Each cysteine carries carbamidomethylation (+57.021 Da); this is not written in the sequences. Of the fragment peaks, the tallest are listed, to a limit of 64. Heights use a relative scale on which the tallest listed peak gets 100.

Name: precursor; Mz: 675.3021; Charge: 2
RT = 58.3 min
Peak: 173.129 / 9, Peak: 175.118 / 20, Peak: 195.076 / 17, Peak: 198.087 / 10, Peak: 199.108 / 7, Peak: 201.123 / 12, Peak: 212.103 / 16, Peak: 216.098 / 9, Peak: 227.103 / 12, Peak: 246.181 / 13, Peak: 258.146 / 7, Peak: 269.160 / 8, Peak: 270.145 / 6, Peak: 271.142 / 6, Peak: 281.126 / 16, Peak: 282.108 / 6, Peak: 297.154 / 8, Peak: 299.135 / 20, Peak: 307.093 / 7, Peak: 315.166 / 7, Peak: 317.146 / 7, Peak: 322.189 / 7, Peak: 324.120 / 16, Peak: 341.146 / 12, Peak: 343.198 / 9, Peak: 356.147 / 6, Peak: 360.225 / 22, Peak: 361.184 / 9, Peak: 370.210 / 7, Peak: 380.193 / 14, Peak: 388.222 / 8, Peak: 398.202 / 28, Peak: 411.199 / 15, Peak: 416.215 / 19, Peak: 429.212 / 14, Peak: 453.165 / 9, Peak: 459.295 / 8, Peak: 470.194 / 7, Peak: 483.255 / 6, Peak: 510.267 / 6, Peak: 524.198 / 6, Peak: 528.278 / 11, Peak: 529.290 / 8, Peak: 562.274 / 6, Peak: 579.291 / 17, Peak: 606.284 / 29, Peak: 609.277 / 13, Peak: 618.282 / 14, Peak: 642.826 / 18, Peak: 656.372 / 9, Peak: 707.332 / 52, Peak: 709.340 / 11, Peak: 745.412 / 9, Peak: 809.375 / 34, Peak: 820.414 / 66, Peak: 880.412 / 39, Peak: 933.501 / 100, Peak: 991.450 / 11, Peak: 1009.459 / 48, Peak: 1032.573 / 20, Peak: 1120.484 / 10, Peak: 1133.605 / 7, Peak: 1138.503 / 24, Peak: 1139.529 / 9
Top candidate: NPEEATEEQFR
How sure: confident, 99%
PTMs: none; Chemical formula: C56H84N16O23; Monoisotopic mass: 1348.5895 Da; Mass error: +0.1 ppm; Backbone bonds with an ion: 8 of 10; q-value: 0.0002; Organism: Aquifex aeolicus; Neutral mass: 1348.590 Da; Cleavage: one end was not made by the enzyme; Order taken from the database: T6-E7, E8-Q9
Fragment annotation:
ion	m/z
y(8)+	1009.46
y(7)+	880.41
y(6)+	809.38
y(9)+	1138.50
y(1)+	175.12
b(2)-NH3+	195.08
y(4)+	579.29
b(2)+	212.10
b(3)-NH3+	324.12
y(10)++	618.28
y(10)-H2O++	609.28
b(3)+	341.15
y(8)-H2O+	991.45
y(9)-H2O+	1120.48
b(4)-NH3+	453.17
y(2)+	322.19
b(4)+	470.19
int. PEE	356.15
b(5)-NH3+	524.20

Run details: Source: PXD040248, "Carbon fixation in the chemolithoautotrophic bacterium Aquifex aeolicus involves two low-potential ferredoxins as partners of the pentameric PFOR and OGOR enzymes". This sample is of Aquifex aeolicus origin. Digestion of the proteins employed trypsin. The measurements used Q Exactive as the mass spectrometer and HCD for fragmentation.